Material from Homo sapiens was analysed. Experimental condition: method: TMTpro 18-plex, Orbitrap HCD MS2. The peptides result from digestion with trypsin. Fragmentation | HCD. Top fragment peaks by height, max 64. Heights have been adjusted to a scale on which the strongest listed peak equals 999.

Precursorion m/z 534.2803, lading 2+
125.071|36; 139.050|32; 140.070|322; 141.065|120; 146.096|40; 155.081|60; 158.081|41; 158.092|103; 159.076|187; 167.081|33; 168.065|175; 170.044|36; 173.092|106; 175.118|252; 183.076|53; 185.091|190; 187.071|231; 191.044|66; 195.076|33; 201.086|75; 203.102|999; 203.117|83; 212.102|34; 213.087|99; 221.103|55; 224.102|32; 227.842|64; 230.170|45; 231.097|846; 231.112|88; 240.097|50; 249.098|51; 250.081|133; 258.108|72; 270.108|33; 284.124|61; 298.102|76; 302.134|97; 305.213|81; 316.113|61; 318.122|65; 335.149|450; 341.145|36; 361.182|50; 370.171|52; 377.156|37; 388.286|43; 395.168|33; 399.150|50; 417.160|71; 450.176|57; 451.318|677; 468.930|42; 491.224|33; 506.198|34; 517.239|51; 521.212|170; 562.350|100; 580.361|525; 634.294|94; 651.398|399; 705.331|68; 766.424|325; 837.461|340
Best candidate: TEADAEK[+304.2071]
Match probability: 0.98
PTMs: a TMTpro tag on K7; Elemental formula: C38[13C]7H75N9[15N]2O18; Theoretical neutral mass: 1066.5467 Da; Error: -0.6 ppm; Intensity explained: 61%; Protein: Nucleolin (NCL, P19338); Position in protein: 438-444; Taxon: Homo sapiens; Neutral mass: 1066.546 Da; Order not shown by the fragments: T1-E2
Marked peaks:
125.071|36 [unknown]; 139.050|32 [unknown]; 140.070|322 [unknown]; 141.065|120 [unknown]; 146.096|40 [unknown]; 155.081|60 [unknown]; 158.081|41 [unknown]; 158.092|103 [unknown]; 159.076|187 [int AD-CO]; 167.081|33 [unknown]; 168.065|175 [unknown]; 170.044|36 [unknown]; 173.092|106 [int EA-CO]; 175.118|252 [unknown]; 183.076|53 [int EA-H2O]; 185.091|190 [unknown]; 187.071|231 [int AD]; 191.044|66 [unknown]; 195.076|33 [unknown]; 201.086|75 [int EA]; 203.102|999 [a2+]; 203.117|83 [unknown]; 212.102|34 [unknown]; 213.087|99 [b2-H2O+]; 221.103|55 [unknown]; 224.102|32 [unknown]; 227.842|64 [unknown]; 230.170|45 [unknown]; 231.097|846 [b2+]; 231.112|88 [unknown]; 240.097|50 [unknown]; 249.098|51 [unknown]; 250.081|133 [unknown]; 258.108|72 [int ADA]; 270.108|33 [unknown]; 284.124|61 [b3-H2O+]; 298.102|76 [int EAD-H2O]; 302.134|97 [b3+]; 305.213|81 [intact tag]; 316.113|61 [int EAD]; 318.122|65 [unknown]; 335.149|450 [unknown]; 341.145|36 [unknown]; 361.182|50 [unknown]; 370.171|52 [unknown]; 377.156|37 [unknown]; 388.286|43 [unknown]; 395.168|33 [unknown]; 399.150|50 [b4-H2O+]; 417.160|71 [b4+]; 450.176|57 [unknown]; 451.318|677 [y1+]; 468.930|42 [unknown]; 491.224|33 [unknown]; 506.198|34 [unknown]; 517.239|51 [unknown]; 521.212|170 [unknown]; 562.350|100 [y2-H2O+]; 580.361|525 [y2+]; 634.294|94 [unknown]; 651.398|399 [y3+]; 705.331|68 [unknown]; 766.424|325 [y4+]; 837.461|340 [y5+]